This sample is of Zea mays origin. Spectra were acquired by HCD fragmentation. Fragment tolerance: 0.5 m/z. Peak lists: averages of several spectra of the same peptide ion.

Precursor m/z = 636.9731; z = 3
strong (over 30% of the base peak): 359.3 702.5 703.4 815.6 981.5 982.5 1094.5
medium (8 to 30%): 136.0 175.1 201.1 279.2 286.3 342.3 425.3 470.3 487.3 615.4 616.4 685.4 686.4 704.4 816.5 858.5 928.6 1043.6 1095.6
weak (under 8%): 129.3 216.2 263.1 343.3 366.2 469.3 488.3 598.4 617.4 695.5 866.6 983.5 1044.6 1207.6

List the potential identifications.
RDTNESYDLLSQQPSR
Assignment confidence: 99%

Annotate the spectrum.
y1+ +R 175.1
y3+ +PS 359.3
y5+ +QQ 615.4
y6+ +S 702.5
y7+ +L 815.6
y8+ +L 928.6
y9+ +D 1043.6
b7+ 866.6
b8+ +D 981.5
b9+ +L 1094.5
b10+ +L 1207.6
y3-NH3+ 342.3
a1+ 129.3
b4-NH3+ or y4-NH3+ 470.3
y4+ or b4+ 487.3
b6-H2O+ or y6-NH3+ 685.4
y7+ isotope 816.5
b8+ isotope 982.5
y9+ isotope 1044.6
b9+ isotope 1095.6

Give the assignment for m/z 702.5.
The ion y6+ accounts for m/z 702.5: the last 6 residues (SQQPSR), charge 1+.